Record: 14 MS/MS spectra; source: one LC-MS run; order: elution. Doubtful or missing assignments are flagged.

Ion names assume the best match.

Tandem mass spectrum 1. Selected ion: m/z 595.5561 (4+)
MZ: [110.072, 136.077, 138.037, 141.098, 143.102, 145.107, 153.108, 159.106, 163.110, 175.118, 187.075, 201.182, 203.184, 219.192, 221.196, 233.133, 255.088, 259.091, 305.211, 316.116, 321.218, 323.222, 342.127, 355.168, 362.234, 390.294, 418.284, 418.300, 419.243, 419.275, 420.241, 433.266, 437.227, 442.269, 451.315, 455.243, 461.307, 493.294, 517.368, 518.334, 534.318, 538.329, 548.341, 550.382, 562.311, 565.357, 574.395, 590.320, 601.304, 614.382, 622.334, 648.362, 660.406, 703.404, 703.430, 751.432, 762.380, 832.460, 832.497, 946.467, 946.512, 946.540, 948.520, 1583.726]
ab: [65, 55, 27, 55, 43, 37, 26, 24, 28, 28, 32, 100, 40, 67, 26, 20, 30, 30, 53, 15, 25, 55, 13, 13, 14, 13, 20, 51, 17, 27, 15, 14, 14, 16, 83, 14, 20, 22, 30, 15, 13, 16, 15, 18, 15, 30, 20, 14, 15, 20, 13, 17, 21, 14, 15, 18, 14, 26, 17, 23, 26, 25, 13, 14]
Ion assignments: 305.211 is intact tag, 418.300 is b1, 451.315 is y1, 517.368 is b2, 548.341 is y2-NH3, 565.357 is y2, 574.395 is b3, 703.430 is b4, 751.432 is y4, 832.460 is b5, 946.512 is b6
Best match: (+304.21)-IVGEENPAGEGAAEDANK(+304.21)
Conf.: 0.99
PTMs: an iTRAQ 8-plex tag on the N-terminus and an iTRAQ 8-plex tag on K18
Calculated mass: 2378.2175 Da
Precursor mass error: -9.3 ppm
Matched intensity: 21%
Order not fixed by the main ion series: P7-E14, D15-A16

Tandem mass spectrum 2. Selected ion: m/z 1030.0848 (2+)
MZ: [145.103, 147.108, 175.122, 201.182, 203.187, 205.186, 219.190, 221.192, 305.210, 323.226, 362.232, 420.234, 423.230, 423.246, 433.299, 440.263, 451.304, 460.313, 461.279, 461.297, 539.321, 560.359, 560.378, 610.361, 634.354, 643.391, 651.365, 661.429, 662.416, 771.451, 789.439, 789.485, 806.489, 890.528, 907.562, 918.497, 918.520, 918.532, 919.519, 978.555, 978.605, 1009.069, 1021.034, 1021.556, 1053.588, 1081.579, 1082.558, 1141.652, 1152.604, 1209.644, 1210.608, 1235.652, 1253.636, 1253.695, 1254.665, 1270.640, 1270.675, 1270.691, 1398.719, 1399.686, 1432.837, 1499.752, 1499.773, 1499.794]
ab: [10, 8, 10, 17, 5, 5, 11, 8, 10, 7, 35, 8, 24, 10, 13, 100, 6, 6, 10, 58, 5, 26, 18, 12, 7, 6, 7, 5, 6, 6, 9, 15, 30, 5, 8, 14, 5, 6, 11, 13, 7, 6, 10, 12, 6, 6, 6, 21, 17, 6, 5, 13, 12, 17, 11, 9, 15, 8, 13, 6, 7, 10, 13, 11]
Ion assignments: 175.122 is y1, 305.210 is intact tag, 362.232 is b1, 423.230 is y4-NH3, 440.263 is y4, 461.297 is b2, 539.321 is y5, 560.378 is b3, 610.361 is y6, 661.429 is b4, 789.485 is b5, 806.489 is y8, 890.528 is a6, 918.520 is b6, 978.555 is y10, 1021.556 is precursor-NH3^2, 1053.588 is a7, 1081.579 is b7, 1141.652 is y11, 1152.604 is b8, 1235.652 is b9-H2O, 1253.636 is y12-NH3, 1270.675 is y12, 1398.719 is y13, 1499.794 is y14
Best match: (+304.21)-GVVTQEYATPVAVPPAR
Conf.: 0.99
PTMs: an iTRAQ 8-plex tag on the N-terminus
Calculated mass: 2058.1416 Da
Precursor mass error: +6.5 ppm
Matched intensity: 58%
Order not fixed by the main ion series: P10-V11, P14-A16

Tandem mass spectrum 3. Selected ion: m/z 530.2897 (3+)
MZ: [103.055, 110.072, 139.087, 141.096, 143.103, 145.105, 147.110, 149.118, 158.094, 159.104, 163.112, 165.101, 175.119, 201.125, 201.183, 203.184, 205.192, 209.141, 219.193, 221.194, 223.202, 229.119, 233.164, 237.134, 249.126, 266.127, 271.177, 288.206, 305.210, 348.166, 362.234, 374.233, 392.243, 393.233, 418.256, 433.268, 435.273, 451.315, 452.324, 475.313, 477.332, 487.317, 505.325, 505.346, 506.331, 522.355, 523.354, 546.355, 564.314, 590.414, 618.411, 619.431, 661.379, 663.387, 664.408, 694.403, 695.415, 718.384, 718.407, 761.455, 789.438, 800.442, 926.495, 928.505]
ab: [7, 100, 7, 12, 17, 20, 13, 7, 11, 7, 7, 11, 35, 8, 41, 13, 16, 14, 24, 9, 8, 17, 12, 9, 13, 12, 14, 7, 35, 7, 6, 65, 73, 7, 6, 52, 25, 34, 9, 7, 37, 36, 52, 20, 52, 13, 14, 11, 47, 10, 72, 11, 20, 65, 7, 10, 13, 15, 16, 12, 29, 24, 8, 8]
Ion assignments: 110.072 is Imm-H, 158.094 is y1-NH3, 175.119 is y1, 266.127 is internal GAH, 271.177 is y2-NH3, 288.206 is y2, 433.268 is b1, 435.273 is y3, 546.355 is b2, 564.314 is y4, 661.379 is b3, 663.387 is y5, 718.407 is b4, 789.438 is b5, 800.442 is y6, 926.495 is b6, 928.505 is y8
Best match: (+304.21)-QLDGAHVEFLR
Conf.: 0.99
PTMs: an iTRAQ 8-plex tag on the N-terminus
Calculated mass: 1587.8676 Da
Precursor mass error: -12.8 ppm
Matched intensity: 35%
Order not fixed by the main ion series: none

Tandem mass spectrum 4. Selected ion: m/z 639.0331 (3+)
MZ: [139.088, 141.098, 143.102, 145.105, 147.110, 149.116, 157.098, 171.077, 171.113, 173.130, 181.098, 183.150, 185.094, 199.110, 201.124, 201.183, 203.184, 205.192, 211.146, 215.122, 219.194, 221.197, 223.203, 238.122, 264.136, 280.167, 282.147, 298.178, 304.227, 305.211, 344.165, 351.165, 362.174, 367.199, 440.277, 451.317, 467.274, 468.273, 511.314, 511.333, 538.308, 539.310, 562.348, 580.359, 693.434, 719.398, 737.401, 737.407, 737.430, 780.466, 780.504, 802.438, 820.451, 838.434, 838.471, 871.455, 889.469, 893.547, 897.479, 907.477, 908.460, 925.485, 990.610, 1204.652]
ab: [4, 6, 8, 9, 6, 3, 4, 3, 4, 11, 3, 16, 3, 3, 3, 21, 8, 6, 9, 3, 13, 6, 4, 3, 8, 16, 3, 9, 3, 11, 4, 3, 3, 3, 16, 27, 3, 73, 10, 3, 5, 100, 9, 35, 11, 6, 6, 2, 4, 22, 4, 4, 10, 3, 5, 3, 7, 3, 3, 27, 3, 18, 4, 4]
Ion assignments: 173.130 is internal LS-CO, 201.124 is internal LS, 305.211 is intact tag, 440.277 is a1, 451.317 is y1, 468.273 is b1, 511.314 is a2, 539.310 is b2, 562.348 is y2-H2O, 580.359 is y2, 693.434 is y3, 719.398 is b4-H2O, 737.407 is b4, 780.466 is y4, 820.451 is b5-H2O, 838.471 is b5, 893.547 is y5, 907.477 is b6-H2O, 925.485 is b6, 990.610 is y6, 1204.652 is b9-H2O
Best match: (+304.21)-YAPTTSPLSIEK(+304.21)
Conf.: 0.99
PTMs: an iTRAQ 8-plex tag on the N-terminus and an iTRAQ 8-plex tag on K12
Calculated mass: 1914.0924 Da
Precursor mass error: -7.8 ppm
Matched intensity: 63%
Order not fixed by the main ion series: P3-T4

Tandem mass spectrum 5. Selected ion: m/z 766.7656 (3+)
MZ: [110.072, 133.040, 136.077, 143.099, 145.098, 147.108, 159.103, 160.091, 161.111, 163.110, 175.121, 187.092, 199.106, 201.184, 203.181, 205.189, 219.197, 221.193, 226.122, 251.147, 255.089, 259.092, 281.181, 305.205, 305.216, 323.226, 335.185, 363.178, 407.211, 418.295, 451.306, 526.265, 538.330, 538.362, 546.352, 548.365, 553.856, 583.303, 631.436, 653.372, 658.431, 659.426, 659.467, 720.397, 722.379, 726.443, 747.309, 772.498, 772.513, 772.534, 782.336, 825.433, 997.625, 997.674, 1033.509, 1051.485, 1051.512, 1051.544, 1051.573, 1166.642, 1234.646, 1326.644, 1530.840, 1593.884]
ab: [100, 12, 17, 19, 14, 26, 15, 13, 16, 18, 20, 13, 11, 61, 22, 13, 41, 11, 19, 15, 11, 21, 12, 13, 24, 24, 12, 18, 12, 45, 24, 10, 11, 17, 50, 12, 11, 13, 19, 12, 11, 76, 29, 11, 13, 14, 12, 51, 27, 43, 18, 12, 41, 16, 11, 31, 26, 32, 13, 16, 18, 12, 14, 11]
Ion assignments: 110.072 is Imm-H, 363.178 is internal PQH, 418.295 is b1, 526.265 is y7^2, 546.352 is b2, 631.436 is a3, 653.372 is y3, 659.426 is b3, 772.513 is b4, 825.433 is y5, 997.625 is b6, 1033.509 is y7-H2O, 1051.512 is y7
Best match: (+304.21)-IQLIPQHLPEGDDSK(+304.21)
Conf.: 0.99
PTMs: an iTRAQ 8-plex tag on the N-terminus and an iTRAQ 8-plex tag on K15
Calculated mass: 2297.2841 Da
Precursor mass error: -4.0 ppm
Matched intensity: 32%
Order not fixed by the main ion series: P5-Q6, H7-L8, P9-E10, G11-D12, D13-K15

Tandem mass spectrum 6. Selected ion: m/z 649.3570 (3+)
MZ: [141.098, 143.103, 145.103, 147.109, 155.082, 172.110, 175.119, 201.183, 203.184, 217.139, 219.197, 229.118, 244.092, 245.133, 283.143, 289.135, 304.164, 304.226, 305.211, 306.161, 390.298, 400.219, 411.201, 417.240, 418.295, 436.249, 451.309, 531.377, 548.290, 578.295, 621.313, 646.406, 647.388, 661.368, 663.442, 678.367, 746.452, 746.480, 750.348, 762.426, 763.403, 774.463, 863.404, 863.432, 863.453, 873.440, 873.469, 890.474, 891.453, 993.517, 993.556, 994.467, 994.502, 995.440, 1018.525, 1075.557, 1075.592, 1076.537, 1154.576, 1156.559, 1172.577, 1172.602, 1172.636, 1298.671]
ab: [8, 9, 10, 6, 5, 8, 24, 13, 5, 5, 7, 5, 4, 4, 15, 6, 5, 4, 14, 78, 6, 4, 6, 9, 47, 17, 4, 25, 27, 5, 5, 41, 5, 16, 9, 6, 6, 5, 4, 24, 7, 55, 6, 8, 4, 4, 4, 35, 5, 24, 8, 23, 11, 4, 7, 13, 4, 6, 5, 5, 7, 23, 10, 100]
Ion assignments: 155.082 is internal PG, 175.119 is y1, 229.118 is internal LD, 244.092 is internal DQ, 245.133 is internal IM, 304.164 is y2, 305.211 is intact tag, 390.298 is a1, 400.219 is y3-NH3, 417.240 is y3, 418.295 is b1, 531.377 is b2, 548.290 is y4, 578.295 is y10-NH3^2, 646.406 is b3, 661.368 is y5, 762.426 is y6, 774.463 is b4, 873.440 is y7-NH3, 890.474 is y7, 1018.525 is y8, 1075.557 is y9, 1154.576 is y10-H2O, 1172.602 is y10
Best match: (+304.21)-ILDQPGQQTIMLER
Conf.: 0.99
PTMs: an iTRAQ 8-plex tag on the N-terminus
Calculated mass: 1945.0610 Da
Precursor mass error: -6.0 ppm
Matched intensity: 46%
Order not fixed by the main ion series: none

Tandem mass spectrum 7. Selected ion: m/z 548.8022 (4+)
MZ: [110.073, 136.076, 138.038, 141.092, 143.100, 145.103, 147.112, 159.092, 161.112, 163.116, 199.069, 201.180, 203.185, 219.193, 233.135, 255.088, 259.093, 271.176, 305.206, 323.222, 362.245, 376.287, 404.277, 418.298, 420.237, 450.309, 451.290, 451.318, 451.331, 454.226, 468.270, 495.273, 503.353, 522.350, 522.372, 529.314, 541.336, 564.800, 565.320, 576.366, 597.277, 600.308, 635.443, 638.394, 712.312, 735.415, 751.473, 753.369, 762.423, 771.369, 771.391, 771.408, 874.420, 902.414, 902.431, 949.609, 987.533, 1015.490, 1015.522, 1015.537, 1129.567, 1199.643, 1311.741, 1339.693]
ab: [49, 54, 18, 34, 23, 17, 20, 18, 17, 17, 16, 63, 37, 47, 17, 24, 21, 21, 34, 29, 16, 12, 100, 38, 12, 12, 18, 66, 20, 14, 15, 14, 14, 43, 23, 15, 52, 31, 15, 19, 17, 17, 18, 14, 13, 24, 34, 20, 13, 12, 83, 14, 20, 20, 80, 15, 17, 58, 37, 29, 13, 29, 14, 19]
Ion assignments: 110.073 is Imm-H, 271.176 is b2^2, 376.287 is a1, 404.277 is b1, 451.318 is y1, 522.350 is y2, 541.336 is b2, 564.800 is b7^2, 635.443 is y3, 753.369 is b4-H2O, 771.391 is b4, 902.431 is b5, 1015.522 is b6, 1199.643 is b8, 1339.693 is b10-H2O
Best match: (+304.21)-VHDDMLLAASEALAK(+304.21)
Conf.: 0.99
PTMs: an iTRAQ 8-plex tag on the N-terminus and an iTRAQ 8-plex tag on K15
Calculated mass: 2191.2132 Da
Precursor mass error: -15.3 ppm
Matched intensity: 38%
Order not fixed by the main ion series: A9-A12

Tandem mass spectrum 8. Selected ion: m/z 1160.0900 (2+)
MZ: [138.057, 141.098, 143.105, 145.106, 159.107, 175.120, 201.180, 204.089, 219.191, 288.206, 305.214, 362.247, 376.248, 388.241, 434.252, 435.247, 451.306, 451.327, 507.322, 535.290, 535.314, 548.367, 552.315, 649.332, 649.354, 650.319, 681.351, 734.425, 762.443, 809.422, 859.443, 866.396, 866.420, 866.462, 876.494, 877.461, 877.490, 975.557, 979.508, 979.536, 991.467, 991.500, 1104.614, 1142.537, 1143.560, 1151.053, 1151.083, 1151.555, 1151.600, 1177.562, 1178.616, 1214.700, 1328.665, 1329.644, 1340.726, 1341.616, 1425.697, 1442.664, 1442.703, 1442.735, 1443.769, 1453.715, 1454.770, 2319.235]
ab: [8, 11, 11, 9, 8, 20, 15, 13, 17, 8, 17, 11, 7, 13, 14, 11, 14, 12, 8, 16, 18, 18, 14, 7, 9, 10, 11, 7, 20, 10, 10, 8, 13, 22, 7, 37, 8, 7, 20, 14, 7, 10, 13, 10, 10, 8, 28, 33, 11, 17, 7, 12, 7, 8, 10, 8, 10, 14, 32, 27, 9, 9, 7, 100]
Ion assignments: 175.120 is y1, 288.206 is y2, 305.214 is intact tag, 535.290 is y4-NH3, 552.315 is y4, 649.354 is b3, 681.351 is y5, 762.443 is b4, 809.422 is y6, 859.443 is b5-H2O, 866.420 is y7, 877.461 is b5, 979.508 is y8, 991.500 is b6, 1151.083 is precursor-H2O^2, 1151.555 is precursor-NH3^2, 1177.562 is b7, 1328.665 is y10, 1425.697 is y11-NH3, 1442.703 is y11, 1453.715 is b9
Best match: (+304.21)-TENLDNWYLGQETYIR
Conf.: 0.99
PTMs: an iTRAQ 8-plex tag on the N-terminus
Calculated mass: 2318.1486 Da
Precursor mass error: +7.3 ppm
Matched intensity: 38%
Order not fixed by the main ion series: T1-N3, T13-Y14

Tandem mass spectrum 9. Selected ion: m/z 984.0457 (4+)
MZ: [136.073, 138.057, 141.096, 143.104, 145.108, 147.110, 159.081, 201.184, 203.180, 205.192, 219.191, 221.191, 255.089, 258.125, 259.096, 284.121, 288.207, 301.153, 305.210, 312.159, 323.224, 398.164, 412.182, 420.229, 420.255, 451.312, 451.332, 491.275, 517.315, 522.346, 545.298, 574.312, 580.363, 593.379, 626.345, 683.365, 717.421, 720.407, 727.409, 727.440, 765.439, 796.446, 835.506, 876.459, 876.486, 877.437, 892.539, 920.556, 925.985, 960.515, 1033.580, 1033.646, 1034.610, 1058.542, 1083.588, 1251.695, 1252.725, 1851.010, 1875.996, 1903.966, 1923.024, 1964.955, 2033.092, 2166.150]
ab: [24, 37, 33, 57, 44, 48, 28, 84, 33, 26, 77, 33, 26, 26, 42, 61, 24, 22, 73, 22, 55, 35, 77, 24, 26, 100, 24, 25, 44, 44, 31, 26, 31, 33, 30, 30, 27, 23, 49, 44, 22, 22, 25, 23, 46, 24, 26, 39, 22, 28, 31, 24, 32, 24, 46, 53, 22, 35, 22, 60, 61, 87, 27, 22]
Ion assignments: 136.073 is Imm-Y, 305.210 is intact tag, 451.312 is y1, 522.346 is y2, 574.312 is y8-NH3^2, 593.379 is y3, 683.365 is b4, 796.446 is b5, 835.506 is y5, 1058.542 is b15^2, 1903.966 is b13
Best match: (+304.21)-GGYTISDNSTGNK(+304.21)PDVILIGTGSELEIAAK(+304.21)
Conf.: 0.60

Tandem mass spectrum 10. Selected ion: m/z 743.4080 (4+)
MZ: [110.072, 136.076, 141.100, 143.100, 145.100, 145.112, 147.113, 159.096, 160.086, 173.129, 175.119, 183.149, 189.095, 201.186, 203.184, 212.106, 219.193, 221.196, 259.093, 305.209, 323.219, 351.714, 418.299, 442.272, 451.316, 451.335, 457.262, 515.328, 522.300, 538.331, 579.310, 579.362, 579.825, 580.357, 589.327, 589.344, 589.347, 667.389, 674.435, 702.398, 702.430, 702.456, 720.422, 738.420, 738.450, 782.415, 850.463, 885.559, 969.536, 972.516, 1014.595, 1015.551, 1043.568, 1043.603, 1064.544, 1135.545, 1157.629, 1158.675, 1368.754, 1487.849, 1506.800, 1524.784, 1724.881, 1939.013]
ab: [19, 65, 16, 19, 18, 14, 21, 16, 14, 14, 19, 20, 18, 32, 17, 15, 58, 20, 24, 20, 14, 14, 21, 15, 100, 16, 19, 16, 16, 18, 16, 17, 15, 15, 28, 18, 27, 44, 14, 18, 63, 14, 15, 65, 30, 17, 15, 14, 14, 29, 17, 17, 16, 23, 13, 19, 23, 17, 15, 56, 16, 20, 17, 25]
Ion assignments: 110.072 is Imm-H, 136.076 is Imm-Y, 305.209 is intact tag, 351.714 is b3^2, 442.272 is b1, 451.316 is y1, 522.300 is b6^2, 580.357 is y2, 589.344 is b2, 667.389 is y3, 674.435 is a3, 702.430 is b3, 720.422 is y4-H2O, 738.420 is y4, 850.463 is y14-NH3^2, 1014.595 is y6, 1043.603 is b6, 1157.629 is b7, 1368.754 is b10, 1524.784 is b12-H2O, 1724.881 is b14-H2O, 1939.013 is b16-H2O
Best match: (+304.21)-HFLPIMNPGGSSISLTYIASEK(+304.21)
Conf.: 0.99
PTMs: an iTRAQ 8-plex tag on the N-terminus and an iTRAQ 8-plex tag on K22
Calculated mass: 2969.6146 Da
Precursor mass error: -3.9 ppm
Matched intensity: 43%
Order not fixed by the main ion series: P4-M6, P8-G10, S11-T16, Y17-I18

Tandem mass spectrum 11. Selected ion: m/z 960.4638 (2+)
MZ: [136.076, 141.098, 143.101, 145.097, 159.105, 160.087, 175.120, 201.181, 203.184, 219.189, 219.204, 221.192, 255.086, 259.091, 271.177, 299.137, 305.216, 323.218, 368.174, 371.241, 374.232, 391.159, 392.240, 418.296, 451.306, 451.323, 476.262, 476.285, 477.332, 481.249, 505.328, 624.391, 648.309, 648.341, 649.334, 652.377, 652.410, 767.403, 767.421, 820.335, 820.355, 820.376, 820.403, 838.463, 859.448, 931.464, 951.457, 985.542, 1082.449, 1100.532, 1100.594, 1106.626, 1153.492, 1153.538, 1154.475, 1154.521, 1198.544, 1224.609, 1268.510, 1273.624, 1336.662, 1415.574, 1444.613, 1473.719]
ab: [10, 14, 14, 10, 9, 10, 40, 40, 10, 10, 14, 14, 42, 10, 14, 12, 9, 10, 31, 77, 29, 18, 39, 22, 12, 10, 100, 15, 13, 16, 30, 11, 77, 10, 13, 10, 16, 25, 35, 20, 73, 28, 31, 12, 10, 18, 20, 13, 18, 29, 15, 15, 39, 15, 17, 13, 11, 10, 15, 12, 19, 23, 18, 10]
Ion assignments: 175.120 is y1, 271.177 is y2-NH3, 391.159 is internal AFDG, 392.240 is b1, 476.262 is y4, 477.332 is a2, 505.328 is b2, 624.391 is a3, 648.309 is y6, 652.410 is b3, 767.421 is b4, 820.355 is y8, 838.463 is b5, 951.457 is precursor-H2O^2, 985.542 is b6, 1082.449 is y10, 1153.492 is y11, 1268.510 is y12, 1415.574 is y13
Best match: (+304.21)-SIFDAFDGDGDGMLR
Conf.: 0.99
PTMs: an iTRAQ 8-plex tag on the N-terminus
Calculated mass: 1918.9038 Da
Precursor mass error: +4.8 ppm
Matched intensity: 43%
Order not fixed by the main ion series: G8-D9, G10-D11, G12-L14

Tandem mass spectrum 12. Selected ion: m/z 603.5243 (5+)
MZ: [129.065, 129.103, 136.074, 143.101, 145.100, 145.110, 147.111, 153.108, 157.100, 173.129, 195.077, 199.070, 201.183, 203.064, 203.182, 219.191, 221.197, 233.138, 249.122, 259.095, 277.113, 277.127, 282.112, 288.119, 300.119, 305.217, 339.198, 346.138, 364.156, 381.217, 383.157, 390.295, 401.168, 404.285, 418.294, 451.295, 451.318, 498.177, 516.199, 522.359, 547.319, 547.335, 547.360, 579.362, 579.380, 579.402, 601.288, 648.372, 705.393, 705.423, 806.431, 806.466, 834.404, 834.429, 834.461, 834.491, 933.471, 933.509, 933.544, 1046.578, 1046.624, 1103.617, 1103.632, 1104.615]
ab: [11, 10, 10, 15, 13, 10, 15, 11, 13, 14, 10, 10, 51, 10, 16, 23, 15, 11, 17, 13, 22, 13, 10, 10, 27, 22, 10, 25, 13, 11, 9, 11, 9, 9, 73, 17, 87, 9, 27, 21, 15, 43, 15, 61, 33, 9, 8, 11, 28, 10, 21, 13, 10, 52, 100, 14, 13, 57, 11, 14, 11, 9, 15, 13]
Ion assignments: 282.112 is internal PSD-H2O, 288.119 is internal ETG, 300.119 is internal PSD, 305.217 is intact tag, 364.156 is internal FES, 390.295 is a1, 401.168 is internal PSDT, 418.294 is b1, 451.318 is y1, 516.199 is internal PSDTD, 522.359 is y2, 547.335 is b2, 579.380 is y3, 705.423 is b4, 806.466 is a5, 834.461 is b5, 933.509 is b6, 1046.624 is b7, 1103.632 is b8
Best match: (+304.21)-LETGEVIGVFESIQPSDTDLGAK(+304.21)
Conf.: 0.90
PTMs: an iTRAQ 8-plex tag on the N-terminus and an iTRAQ 8-plex tag on K23
Calculated mass: 3012.6117 Da
Precursor mass error: -8.8 ppm
Matched intensity: 45%
Order not fixed by the main ion series: T3-G4, V9-L20

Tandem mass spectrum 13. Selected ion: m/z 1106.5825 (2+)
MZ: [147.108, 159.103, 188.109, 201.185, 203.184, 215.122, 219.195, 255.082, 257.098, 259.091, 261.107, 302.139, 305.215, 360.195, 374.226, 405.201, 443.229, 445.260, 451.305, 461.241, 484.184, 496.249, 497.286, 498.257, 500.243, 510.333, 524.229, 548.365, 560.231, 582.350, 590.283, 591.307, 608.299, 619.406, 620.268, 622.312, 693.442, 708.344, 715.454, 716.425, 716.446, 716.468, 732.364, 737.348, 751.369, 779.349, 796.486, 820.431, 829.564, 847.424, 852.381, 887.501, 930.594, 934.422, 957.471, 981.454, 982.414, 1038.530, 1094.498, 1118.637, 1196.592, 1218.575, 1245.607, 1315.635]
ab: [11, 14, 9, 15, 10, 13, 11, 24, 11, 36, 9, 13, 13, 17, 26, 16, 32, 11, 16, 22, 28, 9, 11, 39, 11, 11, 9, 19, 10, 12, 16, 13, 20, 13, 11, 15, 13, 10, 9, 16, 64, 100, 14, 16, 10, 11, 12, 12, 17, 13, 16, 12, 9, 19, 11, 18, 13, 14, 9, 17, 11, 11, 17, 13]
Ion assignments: 305.215 is intact tag, 360.195 is b3, 443.229 is b4-H2O, 461.241 is b4, 608.299 is b5, 619.406 is y3, 716.468 is y4, 737.348 is b6, 852.381 is b7, 930.594 is y6, 1094.498 is b9
Best match: (+42.01)-AVFTFEDEITSTLPPAK(+304.21)
Conf.: 0.99
PTMs: acetylation on the N-terminus and an iTRAQ 8-plex tag on K17
Calculated mass: 2211.1618 Da
Precursor mass error: -5.1 ppm
Matched intensity: 25%
Order not fixed by the main ion series: A1-F3, E8-I9, T10-S11, T12-L13, P15-K17

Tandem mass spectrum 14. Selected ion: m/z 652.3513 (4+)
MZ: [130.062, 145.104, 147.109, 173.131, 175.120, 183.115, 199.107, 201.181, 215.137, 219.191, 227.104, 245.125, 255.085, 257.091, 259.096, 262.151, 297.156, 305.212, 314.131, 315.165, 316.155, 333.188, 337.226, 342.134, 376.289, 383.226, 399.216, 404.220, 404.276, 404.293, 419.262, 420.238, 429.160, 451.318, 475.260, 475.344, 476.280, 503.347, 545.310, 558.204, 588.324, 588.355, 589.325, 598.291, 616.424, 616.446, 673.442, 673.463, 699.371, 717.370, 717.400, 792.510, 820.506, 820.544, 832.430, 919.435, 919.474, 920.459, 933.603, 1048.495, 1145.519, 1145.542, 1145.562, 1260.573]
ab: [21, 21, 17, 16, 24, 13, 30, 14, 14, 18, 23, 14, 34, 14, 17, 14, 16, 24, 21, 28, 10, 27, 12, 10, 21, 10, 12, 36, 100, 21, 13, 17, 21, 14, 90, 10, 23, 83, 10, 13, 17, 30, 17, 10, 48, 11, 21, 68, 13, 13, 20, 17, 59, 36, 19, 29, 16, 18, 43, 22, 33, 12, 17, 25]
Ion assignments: 175.120 is y1, 199.107 is internal PE-CO, 227.104 is internal PE, 245.125 is y2-NH3, 262.151 is y2, 297.156 is internal LNS-H2O, 305.212 is intact tag, 315.165 is internal LNS, 333.188 is y3, 376.289 is a1, 404.220 is y4, 404.276 is b1, 429.160 is internal DPES, 475.260 is y5, 503.347 is b2, 558.204 is internal PESDE, 588.355 is y6, 616.424 is b3, 673.463 is b4, 699.371 is y7-H2O, 717.400 is y7, 832.430 is y8, 919.435 is y9, 933.603 is b6, 1048.495 is y10, 1145.542 is y11, 1260.573 is y12
Best match: (+304.21)-VVLGFLNSLVDPESDELAAASR
Conf.: 0.99
PTMs: an iTRAQ 8-plex tag on the N-terminus
Calculated mass: 2605.3906 Da
Precursor mass error: -5.6 ppm
Matched intensity: 57%
Order not fixed by the main ion series: F5-L6, N7-V10

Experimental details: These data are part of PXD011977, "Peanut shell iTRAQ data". The sample was taken from Arachis hypogaea. Recorded for this sample: run type: fraction series; material: shell; extract: high-pH reversed-phase peptide fraction; itraq channels: mixed treatment conditions. Digestion was done with trypsin. Analysis was carried out on TripleTOF 5600.